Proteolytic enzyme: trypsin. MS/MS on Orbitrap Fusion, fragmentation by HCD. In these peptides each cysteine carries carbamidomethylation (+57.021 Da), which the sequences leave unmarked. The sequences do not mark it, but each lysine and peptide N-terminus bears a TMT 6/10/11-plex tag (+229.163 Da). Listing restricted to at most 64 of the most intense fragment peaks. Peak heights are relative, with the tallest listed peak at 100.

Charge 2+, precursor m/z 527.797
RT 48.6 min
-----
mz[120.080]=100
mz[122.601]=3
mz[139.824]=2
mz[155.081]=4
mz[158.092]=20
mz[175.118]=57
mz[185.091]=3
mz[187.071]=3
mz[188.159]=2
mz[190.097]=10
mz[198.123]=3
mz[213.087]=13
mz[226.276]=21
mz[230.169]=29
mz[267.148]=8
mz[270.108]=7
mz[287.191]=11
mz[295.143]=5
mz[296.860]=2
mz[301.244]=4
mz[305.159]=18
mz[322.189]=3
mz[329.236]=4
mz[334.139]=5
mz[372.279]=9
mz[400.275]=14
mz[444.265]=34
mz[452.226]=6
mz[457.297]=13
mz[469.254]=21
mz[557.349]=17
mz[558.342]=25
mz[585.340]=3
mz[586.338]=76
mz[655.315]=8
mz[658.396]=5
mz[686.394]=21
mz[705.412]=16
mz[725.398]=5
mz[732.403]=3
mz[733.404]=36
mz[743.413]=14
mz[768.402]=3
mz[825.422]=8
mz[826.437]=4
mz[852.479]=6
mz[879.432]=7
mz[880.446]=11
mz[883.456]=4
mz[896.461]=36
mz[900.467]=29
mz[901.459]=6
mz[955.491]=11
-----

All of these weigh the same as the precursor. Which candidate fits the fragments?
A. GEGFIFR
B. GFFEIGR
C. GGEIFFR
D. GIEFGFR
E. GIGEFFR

Answer: E
Matched b and y ions stand at 5 for A, 3 for B, 7 for C, 7 for D and 10 for E.

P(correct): 99%
Annotated peaks:
175.118	y(1)
322.189	y(2)
469.254	y(3)
655.315	y(5)
768.402	y(6)
287.191	b(1)
400.275	b(2)
457.297	b(3)
586.338	b(4)
733.404	b(5)
158.092	y(1)-NH3
305.159	y(2)-NH3
452.226	y(3)-NH3
372.279	a(2)
558.342	a(4)
705.412	a(5)
187.071	int GE
267.148	int FF-CO
295.143	int FF
334.139	int GEF
120.080	immonium F
230.169	intact tag